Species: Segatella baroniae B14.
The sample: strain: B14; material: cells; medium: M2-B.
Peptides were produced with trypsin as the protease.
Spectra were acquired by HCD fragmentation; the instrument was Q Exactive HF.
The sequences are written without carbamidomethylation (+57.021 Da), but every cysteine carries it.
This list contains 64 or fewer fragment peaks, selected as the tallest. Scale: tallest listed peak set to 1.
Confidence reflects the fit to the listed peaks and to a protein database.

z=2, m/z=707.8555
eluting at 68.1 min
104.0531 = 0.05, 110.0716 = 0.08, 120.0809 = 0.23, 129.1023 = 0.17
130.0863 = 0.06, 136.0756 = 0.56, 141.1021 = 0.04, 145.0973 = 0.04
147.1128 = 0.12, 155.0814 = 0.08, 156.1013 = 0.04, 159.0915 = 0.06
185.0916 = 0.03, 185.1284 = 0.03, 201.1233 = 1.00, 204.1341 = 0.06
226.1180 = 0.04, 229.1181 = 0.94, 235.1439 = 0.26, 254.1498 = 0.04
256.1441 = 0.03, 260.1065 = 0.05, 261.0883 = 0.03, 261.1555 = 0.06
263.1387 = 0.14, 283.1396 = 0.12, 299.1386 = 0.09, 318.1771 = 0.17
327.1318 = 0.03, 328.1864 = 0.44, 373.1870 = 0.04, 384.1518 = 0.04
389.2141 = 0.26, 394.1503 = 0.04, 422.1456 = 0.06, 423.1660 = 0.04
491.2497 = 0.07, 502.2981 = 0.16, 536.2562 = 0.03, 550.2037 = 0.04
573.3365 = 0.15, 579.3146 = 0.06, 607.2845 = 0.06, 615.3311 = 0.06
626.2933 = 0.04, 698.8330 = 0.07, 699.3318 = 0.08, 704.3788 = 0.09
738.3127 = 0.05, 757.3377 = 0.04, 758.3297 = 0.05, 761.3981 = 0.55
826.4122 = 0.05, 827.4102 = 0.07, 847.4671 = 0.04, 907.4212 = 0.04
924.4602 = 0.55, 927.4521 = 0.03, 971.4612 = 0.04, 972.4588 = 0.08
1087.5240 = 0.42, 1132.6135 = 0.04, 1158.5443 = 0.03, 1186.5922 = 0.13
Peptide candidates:
- DIVYYGMALAGNK (near certain, 99%)
Explained intensity: 76%
Bond coverage: 11 of 12
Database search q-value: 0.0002
Protein match: TPR domain protein (PBR_1107, D8E017)
Observed mass: 1413.696 Da
Residues whose order the peaks leave open: D1-I2
Ions assigned:
104.0531 = 0.05 immonium M, 110.0716 = 0.08 unassigned, 120.0809 = 0.23 unassigned, 129.1023 = 0.17 y1-H2O
130.0863 = 0.06 y1-NH3, 136.0756 = 0.56 immonium Y, 141.1021 = 0.04 unassigned, 145.0973 = 0.04 unassigned
147.1128 = 0.12 y1, 155.0814 = 0.08 unassigned, 156.1013 = 0.04 unassigned, 159.0915 = 0.06 unassigned
185.0916 = 0.03 unassigned, 185.1284 = 0.03 AL internal, 201.1233 = 1.00 a2, 204.1341 = 0.06 unassigned
226.1180 = 0.04 unassigned, 229.1181 = 0.94 b2, 235.1439 = 0.26 VY-CO internal, 254.1498 = 0.04 unassigned
256.1441 = 0.03 unassigned, 260.1065 = 0.05 GMA internal, 261.0883 = 0.03 unassigned, 261.1555 = 0.06 y2
263.1387 = 0.14 VY internal, 283.1396 = 0.12 unassigned, 299.1386 = 0.09 YY-CO internal, 318.1771 = 0.17 y3
327.1318 = 0.03 YY internal, 328.1864 = 0.44 b3, 373.1870 = 0.04 GMAL internal, 384.1518 = 0.04 unassigned
389.2141 = 0.26 y4, 394.1503 = 0.04 unassigned, 422.1456 = 0.06 unassigned, 423.1660 = 0.04 YGMA internal
491.2497 = 0.07 b4, 502.2981 = 0.16 y5, 536.2562 = 0.03 unassigned, 550.2037 = 0.04 unassigned
573.3365 = 0.15 y6, 579.3146 = 0.06 unassigned, 607.2845 = 0.06 unassigned, 615.3311 = 0.06 unassigned
626.2933 = 0.04 unassigned, 698.8330 = 0.07 unassigned, 699.3318 = 0.08 unassigned, 704.3788 = 0.09 y7
738.3127 = 0.05 unassigned, 757.3377 = 0.04 unassigned, 758.3297 = 0.05 unassigned, 761.3981 = 0.55 y8
826.4122 = 0.05 unassigned, 827.4102 = 0.07 unassigned, 847.4671 = 0.04 unassigned, 907.4212 = 0.04 unassigned
924.4602 = 0.55 y9, 927.4521 = 0.03 unassigned, 971.4612 = 0.04 unassigned, 972.4588 = 0.08 unassigned
1087.5240 = 0.42 y10, 1132.6135 = 0.04 unassigned, 1158.5443 = 0.03 unassigned, 1186.5922 = 0.13 y11